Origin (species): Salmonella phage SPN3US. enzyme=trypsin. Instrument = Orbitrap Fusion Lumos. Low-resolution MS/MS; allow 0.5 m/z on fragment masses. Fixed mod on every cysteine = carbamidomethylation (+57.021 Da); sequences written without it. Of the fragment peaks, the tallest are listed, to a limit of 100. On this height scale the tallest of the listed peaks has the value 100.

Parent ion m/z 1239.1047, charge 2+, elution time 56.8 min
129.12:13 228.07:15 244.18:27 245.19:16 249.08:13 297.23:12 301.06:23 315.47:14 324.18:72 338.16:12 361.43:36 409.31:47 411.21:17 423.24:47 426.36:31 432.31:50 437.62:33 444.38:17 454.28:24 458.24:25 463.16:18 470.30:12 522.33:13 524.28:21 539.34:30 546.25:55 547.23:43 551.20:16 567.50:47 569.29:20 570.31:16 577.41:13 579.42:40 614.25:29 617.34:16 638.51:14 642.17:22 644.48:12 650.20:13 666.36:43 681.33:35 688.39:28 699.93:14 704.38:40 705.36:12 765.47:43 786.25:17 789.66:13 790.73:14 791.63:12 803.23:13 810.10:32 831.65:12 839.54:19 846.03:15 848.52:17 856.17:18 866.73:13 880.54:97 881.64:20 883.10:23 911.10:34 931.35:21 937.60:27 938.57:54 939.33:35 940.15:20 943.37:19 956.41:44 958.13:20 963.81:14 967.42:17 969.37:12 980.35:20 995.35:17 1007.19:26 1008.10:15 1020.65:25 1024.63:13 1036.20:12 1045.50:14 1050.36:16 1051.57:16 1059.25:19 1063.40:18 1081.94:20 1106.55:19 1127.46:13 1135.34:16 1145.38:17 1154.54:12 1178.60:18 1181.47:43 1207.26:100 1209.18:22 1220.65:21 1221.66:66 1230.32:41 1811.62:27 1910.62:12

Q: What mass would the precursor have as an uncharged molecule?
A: 2476.195 Da, i.e. (m/z − 1.00728) × 2.

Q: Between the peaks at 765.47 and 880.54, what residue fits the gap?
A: Measured gap 115.07 versus residue mass 115.03: a match to aspartate (D).

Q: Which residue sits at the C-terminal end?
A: Lysine, symbol K.

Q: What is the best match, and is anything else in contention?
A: {"DKPIIVVDGSGM[Oxidation]QCQESANALTK": 0.99}

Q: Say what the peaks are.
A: [(361.43, "y3"), (432.31, "y4"), (546.25, "y5"), (617.34, "y6"), (704.38, "y7"), (956.41, "y18^2+"), (1181.47, "y22^2+"), (244.18, "b2"), (454.28, "b4"), (567.50, "b5"), (666.36, "b6"), (765.47, "b7"), (880.54, "b8"), (937.60, "b9"), (1024.63, "b10"), (129.12, "y1-H2O"), (324.18, "b3-NH3"), (539.34, "a5"), (638.51, "a6"), (1230.32, "parent-H2O^2+"), (705.36, "y7 isotope"), (881.64, "b8 isotope")]